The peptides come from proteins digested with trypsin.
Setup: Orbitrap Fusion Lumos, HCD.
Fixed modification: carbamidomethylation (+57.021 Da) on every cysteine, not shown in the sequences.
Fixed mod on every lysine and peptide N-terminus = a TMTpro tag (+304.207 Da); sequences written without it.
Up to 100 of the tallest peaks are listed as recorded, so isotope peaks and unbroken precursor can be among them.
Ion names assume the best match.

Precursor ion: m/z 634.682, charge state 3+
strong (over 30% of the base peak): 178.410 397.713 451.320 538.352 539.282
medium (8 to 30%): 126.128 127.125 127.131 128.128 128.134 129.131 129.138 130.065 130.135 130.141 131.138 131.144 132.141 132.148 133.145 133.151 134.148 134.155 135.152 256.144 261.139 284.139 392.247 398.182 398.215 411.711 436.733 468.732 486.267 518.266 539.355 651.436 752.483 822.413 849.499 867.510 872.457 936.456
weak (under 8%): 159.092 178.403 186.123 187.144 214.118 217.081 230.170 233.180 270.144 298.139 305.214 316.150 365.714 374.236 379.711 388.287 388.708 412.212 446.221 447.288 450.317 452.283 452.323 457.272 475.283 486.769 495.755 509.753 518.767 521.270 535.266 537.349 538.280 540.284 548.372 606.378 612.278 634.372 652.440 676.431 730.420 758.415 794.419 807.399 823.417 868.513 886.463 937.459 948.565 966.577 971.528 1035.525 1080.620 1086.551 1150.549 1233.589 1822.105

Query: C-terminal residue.
K = lysine.

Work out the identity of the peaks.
{"451.320": "y1", "538.352": "y2", "651.436": "y3", "752.483": "y4", "867.510": "y5", "966.577": "y6", "1080.620": "y7", "392.247": "b1", "539.282": "b2", "822.413": "b4", "936.456": "b5", "1035.525": "b6", "1150.549": "b7", "849.499": "y5-H2O", "948.565": "y6-H2O", "475.283": "y6-NH3(2+)", "521.270": "b2-H2O", "758.415": "b4-CH4SO", "872.457": "b5-CH4SO", "971.528": "b6-CH4SO", "1086.551": "b7-CH4SO", "1233.589": "b8-H2O", "794.419": "a4", "186.123": "internal NV-CO", "214.118": "internal NV", "217.081": "internal DT", "256.144": "internal PW-CO", "284.139": "internal PW", "298.139": "internal VDT-H2O", "316.150": "internal VDT", "398.182": "internal PWN", "612.278": "internal PWNVD", "159.092": "W immonium", "305.214": "whole tag", "126.128": "reporter ion", "127.125": "reporter ion", "127.131": "reporter ion", "128.128": "reporter ion", "128.134": "reporter ion", "129.131": "reporter ion", "129.138": "reporter ion", "130.135": "reporter ion", "130.141": "reporter ion", "131.138": "reporter ion", "131.144": "reporter ion", "132.141": "reporter ion", "132.148": "reporter ion", "133.145": "reporter ion", "133.151": "reporter ion", "134.148": "reporter ion", "134.155": "reporter ion", "135.152": "reporter ion", "452.323": "y1 13C", "539.355": "y2 13C", "540.284": "b2 13C", "652.440": "y3 13C", "823.417": "b4 13C", "868.513": "y5 13C", "937.459": "b5 13C"}

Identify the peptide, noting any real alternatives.
1. SM[Oxidation]PWNVDTLSK | 99%